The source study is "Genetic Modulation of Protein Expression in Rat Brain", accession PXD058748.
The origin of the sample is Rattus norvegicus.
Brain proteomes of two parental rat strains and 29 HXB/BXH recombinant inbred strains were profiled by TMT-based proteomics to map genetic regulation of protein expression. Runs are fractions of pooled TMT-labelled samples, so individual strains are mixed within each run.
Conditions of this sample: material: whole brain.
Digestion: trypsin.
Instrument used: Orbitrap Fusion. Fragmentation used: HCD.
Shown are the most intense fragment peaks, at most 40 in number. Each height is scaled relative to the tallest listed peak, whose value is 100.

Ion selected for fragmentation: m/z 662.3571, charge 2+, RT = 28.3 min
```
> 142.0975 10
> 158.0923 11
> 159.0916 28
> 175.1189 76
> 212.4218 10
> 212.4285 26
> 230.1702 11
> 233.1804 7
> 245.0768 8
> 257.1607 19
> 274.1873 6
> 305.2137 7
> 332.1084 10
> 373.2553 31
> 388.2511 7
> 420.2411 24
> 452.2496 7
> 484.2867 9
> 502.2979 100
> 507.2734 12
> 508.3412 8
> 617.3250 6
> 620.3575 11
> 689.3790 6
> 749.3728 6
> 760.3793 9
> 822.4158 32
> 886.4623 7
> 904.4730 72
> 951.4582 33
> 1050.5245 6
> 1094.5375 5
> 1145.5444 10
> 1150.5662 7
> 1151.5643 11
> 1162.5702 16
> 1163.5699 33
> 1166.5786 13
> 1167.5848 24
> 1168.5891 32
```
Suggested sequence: (tmtpro)-DSLSDEVVR
Posterior probability: 99%
Mods: a TMTpro tag on the N-terminus | Formula: C49[13C]7H95N13[15N]2O21 | Precursor error: -0.5 ppm | Cleavages seen: 8 of 8 | Protein: Hydroxysteroid dehydrogenase-like protein 2 (Hsdl2, Q4V8F9) | Residues: 425-433 | Species: Rattus norvegicus | Residues the ladder does not order: none
Annotated peaks: 175.1189 (y1), 274.1873 (y2), 373.2553 (y3), 502.2979 (y4), 617.3250 (y5), 904.4730 (y8), 420.2411 (b1), 507.2734 (b2), 620.3575 (b3), 822.4158 (b5), 951.4582 (b6), 1050.5245 (b7), 158.0923 (y1-NH3), 257.1607 (y2-NH3), 484.2867 (y4-H2O), 886.4623 (y8-H2O), 689.3790 (b4-H2O), 245.0768 (internal DE), 332.1084 (internal SDE), 305.2137 (intact tag)